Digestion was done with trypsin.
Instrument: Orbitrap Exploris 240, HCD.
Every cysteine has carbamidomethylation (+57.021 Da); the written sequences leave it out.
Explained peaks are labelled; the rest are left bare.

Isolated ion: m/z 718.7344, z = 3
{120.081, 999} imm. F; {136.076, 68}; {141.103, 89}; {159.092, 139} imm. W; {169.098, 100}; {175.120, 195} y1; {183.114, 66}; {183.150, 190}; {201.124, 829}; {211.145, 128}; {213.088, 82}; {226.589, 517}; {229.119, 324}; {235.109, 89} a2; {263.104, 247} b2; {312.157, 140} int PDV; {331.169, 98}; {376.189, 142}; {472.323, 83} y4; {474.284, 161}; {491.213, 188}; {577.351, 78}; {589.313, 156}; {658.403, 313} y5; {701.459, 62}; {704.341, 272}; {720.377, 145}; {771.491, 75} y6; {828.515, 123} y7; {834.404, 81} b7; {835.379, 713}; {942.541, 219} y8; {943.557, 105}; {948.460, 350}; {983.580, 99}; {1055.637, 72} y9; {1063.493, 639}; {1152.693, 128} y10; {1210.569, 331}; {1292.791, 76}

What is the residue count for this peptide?
Residues: 19.

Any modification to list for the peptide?
Modifications to report: none.

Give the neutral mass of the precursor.
Taking the proton mass 1.00728 off the m/z and then multiplying by 3 gives 2153.181 Da.

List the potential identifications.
{"FDFPDVLPAPLNGIWAILR": "confident"}

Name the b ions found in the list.
b2 and b7.

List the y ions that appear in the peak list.
y1, y4, y5, y6, y7, y8, y9 and y10.

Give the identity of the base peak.
The ion imm. F gives the peak at m/z 120.081; it corresponds to the immonium ion of phenylalanine.